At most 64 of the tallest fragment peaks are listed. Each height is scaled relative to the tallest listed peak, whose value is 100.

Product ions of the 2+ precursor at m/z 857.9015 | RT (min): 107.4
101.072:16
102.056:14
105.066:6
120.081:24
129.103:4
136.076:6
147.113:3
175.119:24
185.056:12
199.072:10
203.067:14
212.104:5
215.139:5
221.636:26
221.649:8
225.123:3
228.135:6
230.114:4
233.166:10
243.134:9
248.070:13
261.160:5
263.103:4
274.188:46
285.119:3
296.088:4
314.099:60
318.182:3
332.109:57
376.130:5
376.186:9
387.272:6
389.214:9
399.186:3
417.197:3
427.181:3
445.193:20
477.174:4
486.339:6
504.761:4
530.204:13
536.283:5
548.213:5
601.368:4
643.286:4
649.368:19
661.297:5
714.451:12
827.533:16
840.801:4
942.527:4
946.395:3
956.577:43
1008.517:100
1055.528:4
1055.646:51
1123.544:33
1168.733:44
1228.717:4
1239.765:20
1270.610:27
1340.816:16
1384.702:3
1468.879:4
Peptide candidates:
1. N(deam)SELFDPFDLFDVR	99%
Formula: C79H111N17O26
Intensity explained: 57%
Protein match: Guanine nucleotide exchange factor VAV2 (VAV2, P52735)
Protein positions: 90-103
Peaks accounted for: Imm-E = 102.056 | Imm-F = 120.081 | y1 = 175.119 | b2-H2O = 185.056 | b2 = 203.067 | internal EL-CO = 215.139 | internal EL-H2O = 225.123 | internal LF-CO = 233.166 | internal EL = 243.134 | internal LF = 261.160 | internal FD = 263.103 | y2 = 274.188 | b3-H2O = 314.099 | b3 = 332.109 | internal LFD = 376.186 | y3 = 389.214 | a4 = 417.197 | b4-H2O = 427.181 | b4 = 445.193 | y8²⁺ = 504.761 | y4 = 536.283 | y5 = 649.368 | y8 = 1008.517 | y9 = 1123.544 | y10 = 1270.610

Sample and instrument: Material from Homo sapiens was analysed. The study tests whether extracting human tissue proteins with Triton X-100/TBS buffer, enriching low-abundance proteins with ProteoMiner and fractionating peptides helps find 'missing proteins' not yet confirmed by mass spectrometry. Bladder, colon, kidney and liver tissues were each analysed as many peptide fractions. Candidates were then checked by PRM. Conditions of this sample: material: kidney tissue; method: LC-MS/MS, Q Exactive HF. Protease for the digest: trypsin. The technique used to fragment the peptides was HCD.